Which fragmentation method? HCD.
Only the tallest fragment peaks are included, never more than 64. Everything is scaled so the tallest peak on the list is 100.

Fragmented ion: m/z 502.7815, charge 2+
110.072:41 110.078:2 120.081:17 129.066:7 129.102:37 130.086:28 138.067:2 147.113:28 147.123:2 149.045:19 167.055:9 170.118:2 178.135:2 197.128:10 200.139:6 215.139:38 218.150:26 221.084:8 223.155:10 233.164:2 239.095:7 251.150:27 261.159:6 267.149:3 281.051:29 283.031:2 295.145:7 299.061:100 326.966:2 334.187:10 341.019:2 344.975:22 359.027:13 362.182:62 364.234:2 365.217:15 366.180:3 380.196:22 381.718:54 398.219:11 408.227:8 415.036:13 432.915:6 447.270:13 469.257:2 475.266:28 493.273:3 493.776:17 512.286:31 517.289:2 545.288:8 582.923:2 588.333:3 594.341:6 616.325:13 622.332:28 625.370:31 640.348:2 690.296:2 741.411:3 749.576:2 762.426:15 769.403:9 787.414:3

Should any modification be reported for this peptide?
No modification to report.

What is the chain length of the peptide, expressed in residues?
It has 8 residues.

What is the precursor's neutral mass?
Taking the proton mass 1.00728 off the m/z and then multiplying by 2 gives 1003.548 Da.

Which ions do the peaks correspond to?
mz,ion
147.113,y1+
218.150,y2+
365.217,y3+
512.286,y4+
625.370,y5+
762.426,y6+
381.718,y6++
380.196,b3+
493.273,b4+
640.348,b5+
787.414,b6+
129.102,y1-H2O+
130.086,y1-NH3+
200.139,y2-H2O+
362.182,b3-H2O+
475.266,b4-H2O+
622.332,b5-H2O+
769.403,b6-H2O+
215.139,a2+
493.776,precursor-H2O++
223.155,int IH-CO
233.164,int LF-CO
251.150,int IH
261.159,int LF
267.149,int FF-CO
295.145,int FF
364.234,int IHL
366.180,int FFA
398.219,int HLF
408.227,int LFF
545.288,int HLFF
110.072,Imm-H
120.081,Imm-F

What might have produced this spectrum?
EIHLFFAK
Certainty: 0.99

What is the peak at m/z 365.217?
You are looking at y3+ at m/z 365.217, which corresponds to the last 3 residues (FAK), charge 1+.

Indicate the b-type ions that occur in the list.
b3, b4, b5 and b6.

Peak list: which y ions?
y1, y2, y3, y4, y5 and y6.